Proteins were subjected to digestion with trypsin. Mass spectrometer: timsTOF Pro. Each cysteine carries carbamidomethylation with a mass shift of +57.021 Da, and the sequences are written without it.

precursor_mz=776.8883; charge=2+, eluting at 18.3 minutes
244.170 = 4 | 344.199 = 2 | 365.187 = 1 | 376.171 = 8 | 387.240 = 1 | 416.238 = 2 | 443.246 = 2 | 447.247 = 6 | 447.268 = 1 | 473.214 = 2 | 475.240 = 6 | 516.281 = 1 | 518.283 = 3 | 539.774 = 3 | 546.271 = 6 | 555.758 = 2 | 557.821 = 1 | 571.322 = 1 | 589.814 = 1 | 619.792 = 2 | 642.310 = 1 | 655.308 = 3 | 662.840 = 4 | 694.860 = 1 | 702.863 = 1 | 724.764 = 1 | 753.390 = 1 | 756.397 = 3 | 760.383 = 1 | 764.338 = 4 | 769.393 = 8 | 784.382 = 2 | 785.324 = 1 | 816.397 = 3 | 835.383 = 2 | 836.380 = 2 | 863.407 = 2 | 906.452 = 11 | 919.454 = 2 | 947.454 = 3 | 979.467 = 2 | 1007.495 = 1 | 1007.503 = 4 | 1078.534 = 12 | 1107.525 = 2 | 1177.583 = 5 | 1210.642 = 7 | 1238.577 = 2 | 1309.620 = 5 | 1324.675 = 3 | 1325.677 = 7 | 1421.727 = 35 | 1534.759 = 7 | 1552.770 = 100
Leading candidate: MPFVATHYYQAPK (firm, 99%)
Modifications: none
Chemical formula: C74H105N17O18S
Theoretical neutral mass: 1551.7544 Da
Error: +4.9 ppm
Intensity explained: 79%
Bond coverage: 11 of 12
Order not fixed by the main ion series: P12-K13
Interpreted peaks: 1552.770 parent | 1421.727 y12 | 1078.534 y9 | 906.452 y7 | 376.171 b3 | 769.393 y6 | 546.271 b5 | 447.247 a4 | 475.240 b4 | 1177.583 y10 | 1309.620 b11 | 662.840 y11++ | 244.170 y2 | 518.283 a5 | 655.308 b11++ | 1324.675 y11 | 947.454 b8 | 539.774 y9++ | 473.214 int. ATHY | 344.199 int. PFV | 919.454 a8 | 619.792 b10++ | 1238.577 b10 | 784.382 b7 | 555.758 b9++ | 516.281 int. PFVAT | 1007.495 y8 | 702.863 y12-NH3++